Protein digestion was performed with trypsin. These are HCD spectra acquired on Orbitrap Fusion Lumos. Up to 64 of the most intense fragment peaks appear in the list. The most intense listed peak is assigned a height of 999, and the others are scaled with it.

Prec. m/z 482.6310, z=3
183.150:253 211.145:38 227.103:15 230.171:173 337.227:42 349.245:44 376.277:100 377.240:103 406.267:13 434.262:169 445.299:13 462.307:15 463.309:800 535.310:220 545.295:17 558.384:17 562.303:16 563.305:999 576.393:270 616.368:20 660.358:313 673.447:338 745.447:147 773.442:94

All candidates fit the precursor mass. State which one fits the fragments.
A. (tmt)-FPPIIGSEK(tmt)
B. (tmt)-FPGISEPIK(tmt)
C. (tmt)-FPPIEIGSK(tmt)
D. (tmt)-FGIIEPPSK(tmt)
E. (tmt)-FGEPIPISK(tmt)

Chosen: E ((tmt)-FGEPIPISK(tmt)).

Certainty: 0.99
Identified fragments:
563.305,b3
463.309,y2
673.447,y4
660.358,b4
576.393,y3
183.150,internal PI-CO
535.310,a3
230.171,intact tag
434.262,b2
745.447,a5
377.240,b1
376.277,y1
773.442,b5
349.245,a1
337.227,y4²⁺
211.145,internal PI
558.384,y3-H2O
545.295,b3-H2O
227.103,internal EP
406.267,a2
445.299,y2-H2O